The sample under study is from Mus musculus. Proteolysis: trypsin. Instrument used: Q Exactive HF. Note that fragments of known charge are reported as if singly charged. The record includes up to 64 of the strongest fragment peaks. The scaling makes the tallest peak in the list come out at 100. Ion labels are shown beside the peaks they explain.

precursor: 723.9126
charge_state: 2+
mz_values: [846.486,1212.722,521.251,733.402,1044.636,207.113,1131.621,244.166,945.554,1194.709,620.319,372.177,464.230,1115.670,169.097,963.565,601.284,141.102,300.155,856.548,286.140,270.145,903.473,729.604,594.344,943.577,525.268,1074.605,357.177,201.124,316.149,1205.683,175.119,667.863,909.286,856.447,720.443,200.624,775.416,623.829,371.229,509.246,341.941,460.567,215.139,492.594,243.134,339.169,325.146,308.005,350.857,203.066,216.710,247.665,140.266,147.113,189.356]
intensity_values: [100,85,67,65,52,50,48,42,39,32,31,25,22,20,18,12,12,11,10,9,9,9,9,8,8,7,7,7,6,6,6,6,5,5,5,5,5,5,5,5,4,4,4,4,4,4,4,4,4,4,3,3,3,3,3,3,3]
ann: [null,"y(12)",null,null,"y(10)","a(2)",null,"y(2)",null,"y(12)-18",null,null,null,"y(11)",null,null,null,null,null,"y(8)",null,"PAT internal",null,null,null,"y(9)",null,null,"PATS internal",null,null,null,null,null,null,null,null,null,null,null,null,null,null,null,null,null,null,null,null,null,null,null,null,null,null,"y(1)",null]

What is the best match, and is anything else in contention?
* SFPATSSVLVTLPK	99%

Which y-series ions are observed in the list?
y1, y2, y8, y9, y10, y11 and y12.

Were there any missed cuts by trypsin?
Zero.

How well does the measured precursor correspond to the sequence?
Since the calculated m/z is 723.9138, the error works out to -1.6 ppm.

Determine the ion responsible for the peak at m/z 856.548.
That peak, m/z 856.548, is y(8): the last 8 residues (SVLVTLPK), charge 1+.